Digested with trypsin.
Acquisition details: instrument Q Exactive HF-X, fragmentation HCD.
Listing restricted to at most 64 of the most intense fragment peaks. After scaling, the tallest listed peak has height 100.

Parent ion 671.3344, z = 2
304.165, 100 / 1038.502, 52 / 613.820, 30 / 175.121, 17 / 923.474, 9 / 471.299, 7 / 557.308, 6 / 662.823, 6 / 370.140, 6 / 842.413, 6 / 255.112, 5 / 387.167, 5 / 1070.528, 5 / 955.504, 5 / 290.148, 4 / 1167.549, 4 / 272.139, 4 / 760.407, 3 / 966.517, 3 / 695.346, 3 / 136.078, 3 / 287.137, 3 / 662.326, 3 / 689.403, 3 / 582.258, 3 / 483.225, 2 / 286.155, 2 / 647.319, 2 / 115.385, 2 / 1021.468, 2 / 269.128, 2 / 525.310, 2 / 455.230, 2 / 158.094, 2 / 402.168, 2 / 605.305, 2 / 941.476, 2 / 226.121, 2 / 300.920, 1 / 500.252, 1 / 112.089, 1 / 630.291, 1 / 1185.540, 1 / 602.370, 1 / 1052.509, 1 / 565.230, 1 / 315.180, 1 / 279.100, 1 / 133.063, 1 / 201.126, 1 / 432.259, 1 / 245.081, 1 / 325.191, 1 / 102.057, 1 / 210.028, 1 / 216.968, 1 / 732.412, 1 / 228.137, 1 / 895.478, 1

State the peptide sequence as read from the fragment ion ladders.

From precursor m/z 671.3344 and charge 2+, the neutral mass comes to 1340.654 Da.

y fragments, read from the C-terminus, starting with one water and one proton (19.018):
y1 175.121: +156.103 = R
y2 304.165: +129.044 = E
y4 582.258: +278.093 = tentatively D + Y, or F + M, or M + M(+15.99), order unknown
y5 695.346: +113.088 = L/I
y6 842.413: +147.067 = F
y7 955.504: +113.091 = L/I
y8 1070.528: +115.024 = D
Subtracting the last y ion from MH+: 271.13 = tentatively D + R, order unknown

b ions: N-terminus first, starting mass one proton (1.007):
b2 272.139: +271.132 = tentatively D + R, order unknown
b3 387.167: +115.028 = D
b4 500.252: +113.085 = L/I
b5 647.319: +147.067 = F
b6 760.407: +113.088 = L/I
b7 923.474: +163.067 = Y
b8 1038.502: +115.028 = D
b9 1167.549: +129.047 = E
How far from the last b ion to MH+ minus water? 156.10 = R

That gives (271.132 Da)DLFLYDER; these steps do not settle the rest. Leu and Ile weigh the same, so both are written L.

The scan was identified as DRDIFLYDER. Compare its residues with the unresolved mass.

271.132: DR, 271.128 by calculation
Peptide mass: 1340.636 Da (calculated).

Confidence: secure, 99%
Fragment assignments:
175.121 → y1
304.165 → y2
582.258 → y4
695.346 → y5
842.413 → y6
955.504 → y7
1070.528 → y8
613.820 → y9++
272.139 → b2
387.167 → b3
500.252 → b4
647.319 → b5
760.407 → b6
923.474 → b7
1038.502 → b8
1167.549 → b9
158.094 → y1-NH3
286.155 → y2-H2O
287.137 → y2-NH3
402.168 → y3-NH3
565.230 → y4-NH3
1052.509 → y8-H2O
605.305 → y9-NH3++
255.112 → b2-NH3
370.140 → b3-NH3
483.225 → b4-NH3
630.291 → b5-NH3
1021.468 → b8-NH3
732.412 → a6
895.478 → a7
662.326 → parent-H2O++
662.823 → parent-NH3++
245.081 → int. DE
279.100 → int. YD
102.057 → immonium E
112.089 → immonium R-NH3
136.078 → immonium Y